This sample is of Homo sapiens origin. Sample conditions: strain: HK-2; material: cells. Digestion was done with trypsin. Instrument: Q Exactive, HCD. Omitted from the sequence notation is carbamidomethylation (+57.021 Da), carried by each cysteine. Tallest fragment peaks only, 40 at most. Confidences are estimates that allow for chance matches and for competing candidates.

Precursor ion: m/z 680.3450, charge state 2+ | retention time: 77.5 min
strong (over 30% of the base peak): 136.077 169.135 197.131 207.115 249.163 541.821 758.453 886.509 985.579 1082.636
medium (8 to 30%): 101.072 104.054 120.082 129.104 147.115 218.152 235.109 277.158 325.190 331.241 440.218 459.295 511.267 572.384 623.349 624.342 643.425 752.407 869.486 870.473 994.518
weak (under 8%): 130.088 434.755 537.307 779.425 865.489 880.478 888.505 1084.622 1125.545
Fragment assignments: 147.115 [y1 +K], 537.307 [y5], 779.425 [y7 +EL], 880.478 [y8 +T], 994.518 [y9 +N], 1125.545 [y10 +M], 235.109 [b2 +SF], 129.104 [y1-H2O], 130.088 [y1-NH3], 207.115 [a2], 104.054 [Imm-M], 120.082 [Imm-F]
Best hit: SFMNTELAAFTK
Confidence: 0.90
Modifications: none
Monoisotopic mass: 1358.6540 Da
Mass error: +15.7 ppm
Bond coverage: 6 of 11
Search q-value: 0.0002
Source protein: Protein S100-A11 (S100A11, P31949)
Neutral mass: 1358.675 Da
Specificity: one end was not made by the enzyme
Order not fixed by the main ion series: S1-F2, E6-L7, A8-T11